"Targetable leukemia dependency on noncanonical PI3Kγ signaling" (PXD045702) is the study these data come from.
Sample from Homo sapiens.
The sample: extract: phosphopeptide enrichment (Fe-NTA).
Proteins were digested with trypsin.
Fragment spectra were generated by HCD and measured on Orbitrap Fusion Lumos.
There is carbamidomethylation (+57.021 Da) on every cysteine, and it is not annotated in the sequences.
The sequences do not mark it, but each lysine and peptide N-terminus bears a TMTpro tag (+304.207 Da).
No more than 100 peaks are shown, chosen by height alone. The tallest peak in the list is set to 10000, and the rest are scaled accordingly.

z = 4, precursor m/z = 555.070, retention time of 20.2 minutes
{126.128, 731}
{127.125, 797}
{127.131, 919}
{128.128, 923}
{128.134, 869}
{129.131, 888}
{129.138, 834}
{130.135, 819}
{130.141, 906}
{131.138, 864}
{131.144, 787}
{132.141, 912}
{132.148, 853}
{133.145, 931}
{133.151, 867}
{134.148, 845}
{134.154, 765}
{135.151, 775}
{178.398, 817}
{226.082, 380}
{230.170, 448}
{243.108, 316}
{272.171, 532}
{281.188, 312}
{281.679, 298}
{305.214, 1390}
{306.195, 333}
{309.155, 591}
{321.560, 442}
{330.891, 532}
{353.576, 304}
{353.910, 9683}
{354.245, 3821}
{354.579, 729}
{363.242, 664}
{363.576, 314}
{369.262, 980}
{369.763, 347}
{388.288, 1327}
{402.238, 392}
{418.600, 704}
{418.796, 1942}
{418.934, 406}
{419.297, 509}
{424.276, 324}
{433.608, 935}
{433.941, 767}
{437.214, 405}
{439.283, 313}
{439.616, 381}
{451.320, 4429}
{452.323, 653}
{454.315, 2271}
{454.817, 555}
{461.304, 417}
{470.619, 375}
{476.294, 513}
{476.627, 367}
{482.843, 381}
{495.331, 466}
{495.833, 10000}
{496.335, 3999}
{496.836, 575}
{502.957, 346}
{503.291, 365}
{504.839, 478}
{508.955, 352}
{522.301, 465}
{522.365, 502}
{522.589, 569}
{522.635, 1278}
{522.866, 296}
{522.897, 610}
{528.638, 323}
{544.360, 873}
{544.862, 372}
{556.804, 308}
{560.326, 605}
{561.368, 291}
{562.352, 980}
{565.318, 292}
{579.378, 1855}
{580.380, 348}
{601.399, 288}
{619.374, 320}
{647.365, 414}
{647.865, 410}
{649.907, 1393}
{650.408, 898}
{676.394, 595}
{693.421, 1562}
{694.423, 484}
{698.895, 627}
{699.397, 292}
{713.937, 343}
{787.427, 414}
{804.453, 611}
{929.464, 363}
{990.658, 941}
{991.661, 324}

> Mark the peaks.
y1 = 451.320, y2 = 579.378, y3 = 693.421, y7^2 = 565.318, b1^2 = 369.262, b2^2 = 418.796, b3^2 = 454.315, b7^2 = 698.895, y2-18 = 561.368, y2-17 = 562.352, y2-17^2 = 281.679, y3-17 = 676.394, y4-17 = 804.453, y7-17^2 = 556.804, b4-98 = 990.658, b4-98^2 = 495.833, b5-98^2 = 544.360, b7-98^2 = 649.907, b8-98^2 = 713.937, int(NQ) = 243.108, int(PPN) = 309.155, int(PPNQ) = 437.214, cleaved tag = 305.214, reporter = 126.128, reporter = 127.125, reporter = 127.131, reporter = 128.128, reporter = 128.134, reporter = 129.131, reporter = 129.138, reporter = 130.135, reporter = 130.141, reporter = 131.138, reporter = 131.144, reporter = 132.141, reporter = 132.148, reporter = 133.145, reporter = 133.151, reporter = 134.148, reporter = 134.154, reporter = 135.151, b1^2 isotope = 369.763, b2^2 isotope = 419.297, y1 isotope = 452.323, b3^2 isotope = 454.817, b4-98^2 isotope = 496.335, b4-98^2 2nd isotope = 496.836, b5-98^2 isotope = 544.862, y2 isotope = 580.380, b7-98^2 isotope = 650.408, y3 isotope = 694.423, b7^2 isotope = 699.397, b4-98 isotope = 991.661

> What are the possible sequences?
KVAT(ph)PPNQNQK
ID confidence: secure